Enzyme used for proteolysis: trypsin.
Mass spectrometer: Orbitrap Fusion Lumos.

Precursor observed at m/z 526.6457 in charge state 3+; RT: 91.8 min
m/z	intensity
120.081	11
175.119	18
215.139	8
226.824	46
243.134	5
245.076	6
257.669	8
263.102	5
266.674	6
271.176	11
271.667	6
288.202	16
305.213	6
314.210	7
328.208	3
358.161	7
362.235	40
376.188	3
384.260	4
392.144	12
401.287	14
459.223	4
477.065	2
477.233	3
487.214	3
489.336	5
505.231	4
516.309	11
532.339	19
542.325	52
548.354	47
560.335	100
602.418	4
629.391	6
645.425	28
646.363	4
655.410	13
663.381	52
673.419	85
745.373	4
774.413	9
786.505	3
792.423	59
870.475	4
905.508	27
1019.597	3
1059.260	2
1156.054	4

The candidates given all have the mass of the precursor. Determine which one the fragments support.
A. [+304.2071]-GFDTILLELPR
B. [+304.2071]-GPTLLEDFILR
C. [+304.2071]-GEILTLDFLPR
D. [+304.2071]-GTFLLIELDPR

Candidate B: [+304.2071]-GPTLLEDFILR.

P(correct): 0.99
What each peak is:
120.081 imm(F)
175.119 y1
215.139 int. TL
243.134 int. LE
245.076 int. ED
263.102 int. DF
271.176 y2-NH3
288.202 y2
305.213 whole tag
358.161 int. LED
362.235 b1
376.188 int. DFI
384.260 y3-NH3
392.144 int. EDF
401.287 y3
505.231 int. LEDF
532.339 a3
542.325 b3-H2O
548.354 y4
560.335 b3
645.425 a4
655.410 b4-H2O
663.381 y5
673.419 b4
774.413 y6-H2O
786.505 b5
792.423 y6
905.508 y7